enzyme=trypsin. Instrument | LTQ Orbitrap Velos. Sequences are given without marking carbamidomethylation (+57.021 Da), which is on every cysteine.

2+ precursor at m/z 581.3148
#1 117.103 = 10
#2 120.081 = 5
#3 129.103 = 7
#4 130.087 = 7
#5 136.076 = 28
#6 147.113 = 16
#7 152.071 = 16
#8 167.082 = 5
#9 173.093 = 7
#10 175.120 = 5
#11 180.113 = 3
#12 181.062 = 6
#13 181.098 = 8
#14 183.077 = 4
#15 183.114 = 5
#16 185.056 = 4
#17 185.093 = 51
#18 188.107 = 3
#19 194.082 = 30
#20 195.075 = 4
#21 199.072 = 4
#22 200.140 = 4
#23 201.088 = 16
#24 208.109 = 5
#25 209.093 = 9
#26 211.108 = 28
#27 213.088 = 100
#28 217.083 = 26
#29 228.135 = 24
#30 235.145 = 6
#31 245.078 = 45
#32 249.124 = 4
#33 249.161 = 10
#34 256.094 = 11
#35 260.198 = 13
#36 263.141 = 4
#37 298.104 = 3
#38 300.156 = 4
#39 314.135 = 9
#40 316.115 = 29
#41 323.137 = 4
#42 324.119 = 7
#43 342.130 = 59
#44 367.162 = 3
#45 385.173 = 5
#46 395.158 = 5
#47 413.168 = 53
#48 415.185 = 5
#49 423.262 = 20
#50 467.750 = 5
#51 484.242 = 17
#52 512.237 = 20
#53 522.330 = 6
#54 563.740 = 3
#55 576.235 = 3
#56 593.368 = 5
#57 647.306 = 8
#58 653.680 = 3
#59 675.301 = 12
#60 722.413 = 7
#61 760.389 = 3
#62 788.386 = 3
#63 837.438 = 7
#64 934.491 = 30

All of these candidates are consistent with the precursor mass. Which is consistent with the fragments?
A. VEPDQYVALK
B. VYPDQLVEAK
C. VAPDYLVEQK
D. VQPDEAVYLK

Best fit: D
How many b and y ions match? 3 for A, 2 for B, 1 for C and 10 for D.

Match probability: 99%
Marked peaks: 129.103 [y1-H2O], 130.087 [y1-NH3], 136.076 [immonium Y], 147.113 [y1], 200.140 [a2], 211.108 [b2-NH3], 228.135 [b2], 260.198 [y2], 298.104 [int. DEA-H2O], 300.156 [int. EAV], 316.115 [int. DEA], 324.119 [int. PDE-H2O], 342.130 [int. PDE], 413.168 [int. PDEA], 415.185 [int. DEAV], 423.262 [y3], 467.750 [y8++], 512.237 [int. PDEAV], 522.330 [y4], 593.368 [y5], 675.301 [int. PDEAVY], 722.413 [y6], 837.438 [y7], 934.491 [y8]